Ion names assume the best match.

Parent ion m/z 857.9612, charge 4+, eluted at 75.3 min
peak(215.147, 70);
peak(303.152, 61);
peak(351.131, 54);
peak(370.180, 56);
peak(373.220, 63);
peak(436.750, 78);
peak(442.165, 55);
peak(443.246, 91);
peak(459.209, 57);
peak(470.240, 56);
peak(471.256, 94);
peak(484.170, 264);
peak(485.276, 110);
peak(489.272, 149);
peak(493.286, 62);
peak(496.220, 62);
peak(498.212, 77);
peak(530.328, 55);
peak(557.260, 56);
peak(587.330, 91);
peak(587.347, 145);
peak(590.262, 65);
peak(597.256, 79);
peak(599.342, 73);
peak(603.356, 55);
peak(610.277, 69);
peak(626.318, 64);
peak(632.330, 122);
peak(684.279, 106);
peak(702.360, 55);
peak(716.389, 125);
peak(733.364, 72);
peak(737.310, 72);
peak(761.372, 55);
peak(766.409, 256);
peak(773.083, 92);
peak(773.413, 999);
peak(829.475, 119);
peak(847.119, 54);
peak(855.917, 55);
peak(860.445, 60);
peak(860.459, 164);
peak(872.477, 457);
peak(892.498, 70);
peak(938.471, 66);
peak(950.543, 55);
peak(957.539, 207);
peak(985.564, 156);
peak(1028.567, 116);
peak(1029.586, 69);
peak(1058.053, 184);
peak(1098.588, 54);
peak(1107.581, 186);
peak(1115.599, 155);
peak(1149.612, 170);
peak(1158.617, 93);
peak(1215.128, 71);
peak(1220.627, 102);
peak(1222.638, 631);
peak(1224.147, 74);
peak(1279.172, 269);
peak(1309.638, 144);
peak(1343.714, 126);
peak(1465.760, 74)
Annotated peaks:
ion	m/z
y5	489.272
y7 +NI	716.389
y8 +G	773.413
y9 +V	872.477
y9^2+	436.750
y10 +L	985.564
y10^2+	493.286
b4	443.246
b17^2+	892.498
b20^2+ +ESD	1058.053
b21^2+ +V	1107.581
b23^2+ +TE	1222.638
b24^2+ +L	1279.172
y5-H2O	471.256
b21-H2O^2+	1098.588
b22-NH3^2+	1149.612
ID: ESLLIGTSHGLLLVHNVESDVTELVGNIEGGVK
ID confidence: high
Modified residues: none; Elemental formula: C150H250N40O51; Calculated mass: 3427.8199 Da; Bond coverage: 9 of 32; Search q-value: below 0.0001; Observed mass: 3427.816 Da; Order taken from the database: E1-L4, I5-V17, E18-D20, T22-E23, N27-I28, E29-K33

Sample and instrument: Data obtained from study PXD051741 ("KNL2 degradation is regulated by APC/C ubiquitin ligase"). Organism(s): Arabidopsis thaliana. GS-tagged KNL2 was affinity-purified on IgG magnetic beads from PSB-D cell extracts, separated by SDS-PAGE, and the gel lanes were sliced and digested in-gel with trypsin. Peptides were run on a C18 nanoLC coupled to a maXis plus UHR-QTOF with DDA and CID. Sample details: extract: IgG bead affinity purification, in-gel tryptic digest. The protein sample was treated with trypsin for digestion. Acquired on maXis.